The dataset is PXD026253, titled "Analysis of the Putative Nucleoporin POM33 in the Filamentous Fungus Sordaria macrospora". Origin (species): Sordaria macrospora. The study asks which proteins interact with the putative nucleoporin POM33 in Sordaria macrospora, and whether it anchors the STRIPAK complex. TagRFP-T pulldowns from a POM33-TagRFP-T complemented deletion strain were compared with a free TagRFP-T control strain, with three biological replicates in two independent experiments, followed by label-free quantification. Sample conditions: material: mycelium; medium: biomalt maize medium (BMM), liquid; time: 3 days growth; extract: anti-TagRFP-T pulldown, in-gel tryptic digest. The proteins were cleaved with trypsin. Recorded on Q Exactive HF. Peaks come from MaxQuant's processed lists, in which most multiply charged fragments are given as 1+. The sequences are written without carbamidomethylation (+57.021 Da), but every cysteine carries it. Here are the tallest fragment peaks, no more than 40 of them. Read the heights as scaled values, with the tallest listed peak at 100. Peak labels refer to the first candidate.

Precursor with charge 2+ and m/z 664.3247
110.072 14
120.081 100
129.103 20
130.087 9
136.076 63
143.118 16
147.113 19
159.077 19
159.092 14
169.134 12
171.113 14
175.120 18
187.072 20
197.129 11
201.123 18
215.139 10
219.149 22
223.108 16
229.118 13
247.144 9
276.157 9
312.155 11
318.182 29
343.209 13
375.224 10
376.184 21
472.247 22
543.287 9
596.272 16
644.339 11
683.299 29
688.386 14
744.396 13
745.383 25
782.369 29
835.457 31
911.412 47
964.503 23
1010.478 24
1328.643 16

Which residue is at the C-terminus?
Residue: lysine (K).

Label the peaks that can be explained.
147.113 = y1+ +K | 376.184 = y3+ +ND | 596.272 = y5+ +GY | 683.299 = y6+ +S | 782.369 = y7+ +V | 911.412 = y8+ +E | 1010.478 = y9+ +V | 171.113 = b2+ +GL | 318.182 = b3+ +F | 129.103 = y1-H2O+ | 130.087 = y1-NH3+ | 143.118 = a2+ | 201.123 = internal-VE-CO | 219.149 = internal-FV-CO | 229.118 = internal-VE | 247.144 = internal-FV | 120.081 = imm F | 136.076 = imm Y

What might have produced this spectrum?
GLFVEVSGYNDK
Probability: 90%
Lower-ranked matches: none in contention

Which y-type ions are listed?
y1, y3, y5, y6, y7, y8 and y9.